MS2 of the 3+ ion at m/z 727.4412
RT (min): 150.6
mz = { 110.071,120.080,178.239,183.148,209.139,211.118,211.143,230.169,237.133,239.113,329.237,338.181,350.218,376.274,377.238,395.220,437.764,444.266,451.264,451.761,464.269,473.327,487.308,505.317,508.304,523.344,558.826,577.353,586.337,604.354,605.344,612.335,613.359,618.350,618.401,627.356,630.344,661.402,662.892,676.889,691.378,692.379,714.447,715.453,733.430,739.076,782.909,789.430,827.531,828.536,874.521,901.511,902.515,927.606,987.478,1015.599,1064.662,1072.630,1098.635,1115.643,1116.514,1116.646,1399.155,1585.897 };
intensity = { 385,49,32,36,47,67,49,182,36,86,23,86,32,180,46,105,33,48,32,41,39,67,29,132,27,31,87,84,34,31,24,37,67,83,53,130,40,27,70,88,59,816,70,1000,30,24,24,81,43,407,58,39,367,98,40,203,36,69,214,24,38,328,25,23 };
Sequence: [+229.1629]-FSLDPLITHVLPLEK[+229.1629]
Confidence in the match: 99%
Modified residues: a TMT 6/10/11-plex tag on the N-terminus and a TMT 6/10/11-plex tag on K15; Protein: alcohol dehydrogenase (ADH1C, A0ABI7ZWV5); Protein positions: 341-355; Neutral mass: 2179.302 Da; Stretches of unproven order: none
Labelled peaks: [(376.274, "y1"), (505.317, "y2"), (618.401, "y3"), (715.453, "y4"), (828.536, "y5"), (927.606, "y6"), (1064.662, "y7"), (377.238, "b1"), (464.269, "b2"), (577.353, "b3"), (692.379, "b4"), (789.430, "b5"), (902.515, "b6"), (1015.599, "b7"), (1116.646, "b8"), (627.356, "b9++"), (676.889, "b10++"), (733.430, "b11++"), (487.308, "y2-H2O"), (1098.635, "b8-H2O"), (618.350, "b9-H2O++"), (874.521, "a6"), (183.148, "int PL-CO"), (209.139, "int HV-CO"), (211.118, "int TH-CO"), (211.143, "int PL"), (237.133, "int HV"), (239.113, "int TH"), (338.181, "int THV"), (350.218, "int HVL"), (451.264, "int ITHV"), (661.402, "int PLITHV"), (110.071, "H immonium"), (120.080, "F immonium"), (230.169, "tag ion")]

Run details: Sample organism: Felis catus. The sample: material: kidney cortex. Digested with trypsin. The instrument used was Orbitrap Fusion Lumos.